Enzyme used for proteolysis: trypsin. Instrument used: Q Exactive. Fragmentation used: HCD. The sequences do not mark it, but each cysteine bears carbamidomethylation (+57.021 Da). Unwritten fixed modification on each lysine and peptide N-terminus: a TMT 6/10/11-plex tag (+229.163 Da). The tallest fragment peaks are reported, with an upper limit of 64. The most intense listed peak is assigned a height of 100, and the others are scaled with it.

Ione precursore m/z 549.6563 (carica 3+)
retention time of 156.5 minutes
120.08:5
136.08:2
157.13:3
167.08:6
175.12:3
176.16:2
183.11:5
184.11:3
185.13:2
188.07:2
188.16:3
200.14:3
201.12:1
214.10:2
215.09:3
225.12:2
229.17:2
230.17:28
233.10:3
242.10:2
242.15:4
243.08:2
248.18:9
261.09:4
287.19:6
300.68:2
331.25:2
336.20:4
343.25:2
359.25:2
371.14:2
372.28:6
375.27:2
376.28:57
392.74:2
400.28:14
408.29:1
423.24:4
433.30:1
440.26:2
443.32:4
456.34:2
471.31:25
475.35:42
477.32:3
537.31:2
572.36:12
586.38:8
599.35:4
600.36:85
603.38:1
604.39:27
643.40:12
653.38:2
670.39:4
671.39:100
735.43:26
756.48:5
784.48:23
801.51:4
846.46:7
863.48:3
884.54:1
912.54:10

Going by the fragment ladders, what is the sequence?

Precursor at m/z 549.6563 and 3+, hence neutral mass 1645.947 Da.

y series, C-terminal end first, starting from the mass of water plus a proton (19.018):
y1 376.28: +357.26 = K(+229.16)
y2 475.35: +99.07 = V
y3 604.39: +129.04 = E
y4 735.43: +131.04 = M
y5 863.48: +128.05 = Q
Gap from the last y ion to MH+: 783.47 = an open gap

b-ion series, N-terminus onward, starting at 1.007 (a proton):
b1 287.19: +286.18 = G with the terminal +229.16
b2 400.28: +113.09 = L/I
b3 471.31: +71.03 = A
b4 600.36: +129.05 = E
b5 671.39: +71.03 = A
b6 784.48: +113.09 = L/I
b7 912.54: +128.06 = Q

matched_peptide = GLAEALQMEVK; calculated_mass = 1645.948 Da. Caveat: nothing in these steps tells L from I.

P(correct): 0.99
Peak identities:
- int. LA-CO, 157.13
- int. LA, 185.13
- cleaved tag, 230.17
- int. ME-CO, 233.10
- int. LQ, 242.15
- int. ME-H2O, 243.08
- int. ME, 261.09
- b1, 287.19
- y1-NH3, 359.25
- a2, 372.28
- y1, 376.28
- b2, 400.28
- y5-H2O 2+, 423.24
- a3, 443.32
- b3, 471.31
- y2, 475.35
- a4, 572.36
- y3-H2O, 586.38
- b4, 600.36
- y3, 604.39
- a5, 643.40
- b5-H2O, 653.38
- b5, 671.39
- y4, 735.43
- a6, 756.48
- b6, 784.48
- y5-NH3, 846.46
- y5, 863.48
- a7, 884.54
- b7, 912.54